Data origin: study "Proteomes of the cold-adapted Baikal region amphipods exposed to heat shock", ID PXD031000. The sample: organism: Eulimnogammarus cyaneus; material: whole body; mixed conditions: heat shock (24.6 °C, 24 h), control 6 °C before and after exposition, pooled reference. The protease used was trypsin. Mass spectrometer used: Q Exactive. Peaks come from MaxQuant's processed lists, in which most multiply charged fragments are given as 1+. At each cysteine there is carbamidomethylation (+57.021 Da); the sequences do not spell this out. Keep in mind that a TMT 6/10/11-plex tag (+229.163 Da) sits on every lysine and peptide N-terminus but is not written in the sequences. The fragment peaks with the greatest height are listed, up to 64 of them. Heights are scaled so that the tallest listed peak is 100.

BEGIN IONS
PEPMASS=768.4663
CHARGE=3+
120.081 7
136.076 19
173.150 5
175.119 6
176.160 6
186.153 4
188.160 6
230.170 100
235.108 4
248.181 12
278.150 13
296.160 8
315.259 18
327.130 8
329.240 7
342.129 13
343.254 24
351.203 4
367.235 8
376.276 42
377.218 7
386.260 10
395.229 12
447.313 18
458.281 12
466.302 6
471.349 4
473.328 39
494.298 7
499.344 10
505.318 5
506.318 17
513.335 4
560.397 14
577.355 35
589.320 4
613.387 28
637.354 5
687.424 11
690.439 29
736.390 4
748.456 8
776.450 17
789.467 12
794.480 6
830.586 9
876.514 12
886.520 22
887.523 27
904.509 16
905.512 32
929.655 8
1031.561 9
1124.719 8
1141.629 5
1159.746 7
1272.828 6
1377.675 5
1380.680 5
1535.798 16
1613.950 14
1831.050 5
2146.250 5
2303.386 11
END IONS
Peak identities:
376.28	y1
473.33	y2
830.59	y3
929.66	y4
1159.75	y6
1272.83	y7
1613.95	y10
343.25	b1
506.32	b2
577.36	b3
690.44	b4
1031.56	b7
1831.05	b12
315.26	a1
2303.39	precursor
342.13	int PED
687.42	int TEVK
136.08	Y immonium
230.17	intact tag
Hits:
1. IYALPEDITEVKPK: 99%
PTMs: only the fixed ones
Precursor error: +0.6 ppm
Intensity explained: 48%
Bonds covered: 10 of 13
Residues whose order the peaks leave open: P5-D7, T9-E10